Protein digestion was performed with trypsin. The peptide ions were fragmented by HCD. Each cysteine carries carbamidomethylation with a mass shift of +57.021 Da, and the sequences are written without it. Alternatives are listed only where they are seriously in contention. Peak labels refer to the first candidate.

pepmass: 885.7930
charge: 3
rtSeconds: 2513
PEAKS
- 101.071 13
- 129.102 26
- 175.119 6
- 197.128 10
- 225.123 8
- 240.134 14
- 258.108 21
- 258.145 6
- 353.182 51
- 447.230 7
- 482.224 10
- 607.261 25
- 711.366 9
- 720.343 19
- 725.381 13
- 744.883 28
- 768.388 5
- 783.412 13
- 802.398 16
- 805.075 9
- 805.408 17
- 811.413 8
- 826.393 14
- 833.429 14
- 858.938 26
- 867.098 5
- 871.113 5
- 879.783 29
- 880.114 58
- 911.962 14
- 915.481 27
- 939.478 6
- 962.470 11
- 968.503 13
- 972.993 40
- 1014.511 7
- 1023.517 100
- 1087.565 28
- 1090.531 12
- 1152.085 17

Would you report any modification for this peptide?
Yes; cyclisation to pyroglutamate on the N-terminus.

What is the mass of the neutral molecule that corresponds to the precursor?
Using (m/z − 1.00728) × 3, the mass is 2654.357 Da.

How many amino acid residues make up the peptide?
The peptide is 22 residues long.

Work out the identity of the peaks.
175.12: y1 +R, 447.23: y4 +ASN, 607.26: y5 +C, 720.34: y6 +L, 833.43: y7 +L, 962.47: y8 +E, 1090.53: y9 +Q, 744.88: y12++ +RLE, 802.40: y13++ +D, 858.94: y14++ +I, 915.48: y15++ +I, 972.99: y16++ +D, 1023.52: y17++ +T, 1087.57: y18++ +K, 1152.09: y19++ +E, 768.39: y19+++, 225.12: b2 +[-17.0265]-QI, 353.18: b3 +Q, 482.22: b4 +E, 711.37: b6 +KT, 826.39: b7 +D, 939.48: b8 +I, 783.41: b13++, 911.96: b15++ +QE, 968.50: b16++ +L, 1014.51: y17-H2O++, 197.13: a2, 879.78: precursor-H2O+++, 880.11: precursor-NH3+++, 240.13: int EK-H2O, 258.11: int QE, 258.15: int EK, 101.07: imm. Q

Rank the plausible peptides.
[-17.0265]-QIQEKTDIIDRLEQELLCASNR [99%]